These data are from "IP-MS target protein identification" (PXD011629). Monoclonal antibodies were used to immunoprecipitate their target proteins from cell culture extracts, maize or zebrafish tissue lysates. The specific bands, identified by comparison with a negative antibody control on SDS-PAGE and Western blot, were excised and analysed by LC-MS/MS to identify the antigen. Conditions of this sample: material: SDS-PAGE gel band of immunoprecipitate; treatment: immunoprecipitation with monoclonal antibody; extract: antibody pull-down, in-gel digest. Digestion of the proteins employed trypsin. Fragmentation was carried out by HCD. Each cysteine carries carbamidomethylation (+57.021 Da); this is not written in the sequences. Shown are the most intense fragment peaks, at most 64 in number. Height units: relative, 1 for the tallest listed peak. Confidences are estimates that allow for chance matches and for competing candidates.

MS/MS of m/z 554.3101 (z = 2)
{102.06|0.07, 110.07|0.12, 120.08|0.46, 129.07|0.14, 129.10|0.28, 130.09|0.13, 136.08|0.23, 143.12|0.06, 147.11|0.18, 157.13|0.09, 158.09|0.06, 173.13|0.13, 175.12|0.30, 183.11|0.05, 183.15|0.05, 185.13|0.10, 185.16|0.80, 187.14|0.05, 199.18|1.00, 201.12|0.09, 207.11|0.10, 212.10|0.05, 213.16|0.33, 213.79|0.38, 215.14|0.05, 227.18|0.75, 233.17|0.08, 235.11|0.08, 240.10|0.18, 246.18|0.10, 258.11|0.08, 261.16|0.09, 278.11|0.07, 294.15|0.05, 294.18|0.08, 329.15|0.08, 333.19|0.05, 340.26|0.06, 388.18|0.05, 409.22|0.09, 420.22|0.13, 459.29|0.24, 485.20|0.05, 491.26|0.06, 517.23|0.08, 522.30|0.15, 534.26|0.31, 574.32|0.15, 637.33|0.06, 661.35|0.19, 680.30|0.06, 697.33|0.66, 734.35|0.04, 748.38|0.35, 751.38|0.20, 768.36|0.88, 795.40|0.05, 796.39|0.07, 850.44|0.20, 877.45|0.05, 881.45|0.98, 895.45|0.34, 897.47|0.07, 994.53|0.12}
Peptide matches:
  LLLAYNSSAR, probability 0.99
Elemental formula: C49H82N14O15; Calculated mass: 1106.6084 Da; Share of listed intensity explained: 48%; Bond coverage: 8 of 9; Source protein: Integrator complex subunit 4 (INTS4, Q96HW7); Protein positions: 913-922; Observed mass: 1106.606 Da; Stretches of unproven order: S8-A9
Peak identities:
{102.06|0.07 ?, 110.07|0.12 ?, 120.08|0.46 ?, 129.07|0.14 ?, 129.10|0.28 ?, 130.09|0.13 ?, 136.08|0.23 Y immonium, 143.12|0.06 ?, 147.11|0.18 ?, 157.13|0.09 int(LA-CO), 158.09|0.06 y1-NH3, 173.13|0.13 ?, 175.12|0.30 y1, 183.11|0.05 ?, 183.15|0.05 ?, 185.13|0.10 int(LA), 185.16|0.80 ?, 187.14|0.05 ?, 199.18|1.00 a2, 201.12|0.09 ?, 207.11|0.10 int(AY-CO), 212.10|0.05 ?, 213.16|0.33 ?, 213.79|0.38 ?, 215.14|0.05 ?, 227.18|0.75 b2, 233.17|0.08 ?, 235.11|0.08 int(AY), 240.10|0.18 ?, 246.18|0.10 ?, 258.11|0.08 ?, 261.16|0.09 ?, 278.11|0.07 int(YN), 294.15|0.05 ?, 294.18|0.08 ?, 329.15|0.08 ?, 333.19|0.05 y3, 340.26|0.06 b3, 388.18|0.05 ?, 409.22|0.09 ?, 420.22|0.13 y4, 459.29|0.24 ?, 485.20|0.05 ?, 491.26|0.06 ?, 517.23|0.08 y5-NH3, 522.30|0.15 ?, 534.26|0.31 y5, 574.32|0.15 ?, 637.33|0.06 ?, 661.35|0.19 ?, 680.30|0.06 y6-NH3, 697.33|0.66 y6, 734.35|0.04 ?, 748.38|0.35 ?, 751.38|0.20 ?, 768.36|0.88 y7, 795.40|0.05 ?, 796.39|0.07 ?, 850.44|0.20 ?, 877.45|0.05 ?, 881.45|0.98 y8, 895.45|0.34 ?, 897.47|0.07 ?, 994.53|0.12 y9}